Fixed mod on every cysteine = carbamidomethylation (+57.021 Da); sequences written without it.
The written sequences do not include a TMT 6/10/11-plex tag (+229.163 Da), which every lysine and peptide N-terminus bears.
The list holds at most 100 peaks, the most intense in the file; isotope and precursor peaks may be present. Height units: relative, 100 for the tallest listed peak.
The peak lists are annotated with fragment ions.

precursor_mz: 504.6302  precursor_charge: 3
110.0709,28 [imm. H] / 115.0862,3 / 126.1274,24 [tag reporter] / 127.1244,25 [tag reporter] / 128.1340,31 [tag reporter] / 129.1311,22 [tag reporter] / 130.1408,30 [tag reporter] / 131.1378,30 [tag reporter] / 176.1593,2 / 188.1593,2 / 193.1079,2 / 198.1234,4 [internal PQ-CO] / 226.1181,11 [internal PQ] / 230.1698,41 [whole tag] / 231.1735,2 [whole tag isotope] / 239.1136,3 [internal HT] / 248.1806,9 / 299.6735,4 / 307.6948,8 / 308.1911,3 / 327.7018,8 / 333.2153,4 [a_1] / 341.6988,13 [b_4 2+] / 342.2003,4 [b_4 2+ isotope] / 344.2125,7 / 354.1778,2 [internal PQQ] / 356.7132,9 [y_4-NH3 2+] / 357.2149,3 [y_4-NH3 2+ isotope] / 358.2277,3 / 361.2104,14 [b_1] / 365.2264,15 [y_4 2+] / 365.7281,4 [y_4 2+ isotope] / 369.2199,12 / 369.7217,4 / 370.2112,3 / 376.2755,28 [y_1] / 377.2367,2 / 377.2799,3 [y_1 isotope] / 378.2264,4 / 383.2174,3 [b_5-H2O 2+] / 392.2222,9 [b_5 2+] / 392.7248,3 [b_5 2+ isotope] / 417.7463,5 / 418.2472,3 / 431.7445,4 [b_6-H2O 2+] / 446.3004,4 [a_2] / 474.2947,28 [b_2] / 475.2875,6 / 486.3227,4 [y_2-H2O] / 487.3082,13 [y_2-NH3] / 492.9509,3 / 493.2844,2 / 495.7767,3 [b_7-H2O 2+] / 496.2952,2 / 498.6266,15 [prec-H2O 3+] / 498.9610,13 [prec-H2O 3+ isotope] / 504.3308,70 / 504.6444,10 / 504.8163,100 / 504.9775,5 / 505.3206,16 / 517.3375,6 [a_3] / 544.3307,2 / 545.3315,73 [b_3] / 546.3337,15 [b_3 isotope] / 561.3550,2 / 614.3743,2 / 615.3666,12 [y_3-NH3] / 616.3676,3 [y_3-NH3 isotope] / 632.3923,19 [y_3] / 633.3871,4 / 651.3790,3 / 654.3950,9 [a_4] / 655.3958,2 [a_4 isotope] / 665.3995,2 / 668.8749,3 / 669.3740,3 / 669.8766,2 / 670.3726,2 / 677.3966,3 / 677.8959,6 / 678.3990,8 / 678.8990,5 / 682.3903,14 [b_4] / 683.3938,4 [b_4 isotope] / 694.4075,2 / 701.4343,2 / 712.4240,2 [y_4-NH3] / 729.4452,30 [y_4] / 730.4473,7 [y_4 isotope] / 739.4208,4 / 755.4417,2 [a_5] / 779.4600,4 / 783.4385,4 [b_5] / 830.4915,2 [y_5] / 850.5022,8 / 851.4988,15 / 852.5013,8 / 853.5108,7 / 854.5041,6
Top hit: MLAHTPQQK [99%]
Mods: only the fixed ones
Calculated mass: 1510.8696 Da
Error: -0.5 ppm
Explained intensity: 62%
Cleavages seen: 7 of 8
Measured neutral mass: 1510.869 Da
Residues whose order the peaks leave open: none

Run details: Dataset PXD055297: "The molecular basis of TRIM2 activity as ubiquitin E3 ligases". The study's record names Homo sapiens and Mus musculus. The study identifies ubiquitination substrates of the E3 ligase TRIM2 with ubiquitin-specific proximity labelling and TMT proteomics in transfected HEK293-T cells, maps TMEM106B ubiquitination sites and interactors, and profiles the full proteome of wild type versus TRIM2/TRIM3 double knockout mouse stem cell-derived neurons. Recorded for this sample: method: TMT isobaric labelling, high pH reversed-phase fractionation, nanoLC-MS/MS DDA; fraction: fraction 3. Protease used: trypsin. Spectra were acquired by HCD fragmentation.